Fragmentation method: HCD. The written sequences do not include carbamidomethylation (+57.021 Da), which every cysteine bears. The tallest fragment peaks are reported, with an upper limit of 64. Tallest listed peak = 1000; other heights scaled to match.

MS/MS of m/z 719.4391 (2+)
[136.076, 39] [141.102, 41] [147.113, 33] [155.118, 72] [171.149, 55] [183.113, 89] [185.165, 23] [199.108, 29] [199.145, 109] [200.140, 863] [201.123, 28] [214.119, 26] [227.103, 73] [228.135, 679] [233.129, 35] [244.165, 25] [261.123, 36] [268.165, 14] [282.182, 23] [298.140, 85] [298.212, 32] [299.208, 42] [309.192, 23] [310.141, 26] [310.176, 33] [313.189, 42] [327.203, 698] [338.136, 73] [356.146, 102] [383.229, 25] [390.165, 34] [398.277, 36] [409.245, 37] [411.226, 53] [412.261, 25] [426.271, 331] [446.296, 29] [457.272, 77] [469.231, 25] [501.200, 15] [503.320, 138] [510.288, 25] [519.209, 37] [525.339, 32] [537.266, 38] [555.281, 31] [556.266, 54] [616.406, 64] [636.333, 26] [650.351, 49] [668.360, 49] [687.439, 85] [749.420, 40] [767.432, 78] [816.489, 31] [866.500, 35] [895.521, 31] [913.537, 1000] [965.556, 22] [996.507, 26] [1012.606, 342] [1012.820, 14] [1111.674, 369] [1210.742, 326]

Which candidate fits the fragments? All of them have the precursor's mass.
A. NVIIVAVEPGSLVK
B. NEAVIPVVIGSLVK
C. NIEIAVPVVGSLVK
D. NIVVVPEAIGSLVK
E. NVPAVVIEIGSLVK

Chosen: D (NIVVVPEAIGSLVK).

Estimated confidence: firm
Explained peaks: y1 at 147.11, internal VV-28 at 171.15, internal SL-18 at 183.11, internal PE-28 at 199.11, internal VV at 199.15, a2 at 200.14, internal SL at 201.12, internal PE at 227.10, b2 at 228.14, internal PEA at 298.14, internal VVV at 298.21, a3 at 299.21, b3-18 at 309.19, b3-17 at 310.18, b3 at 327.20, a4 at 398.28, b4-17 at 409.25, internal PEAI at 411.23, b4 at 426.27, y4 at 446.30, y9^2+ at 457.27, y5 at 503.32, b5 at 525.34, internal PEAIGS at 555.28, y6 at 616.41, y7 at 687.44, y8 at 816.49, y9-18 at 895.52, y9 at 913.54, y10 at 1012.61, y11 at 1111.67, y12 at 1210.74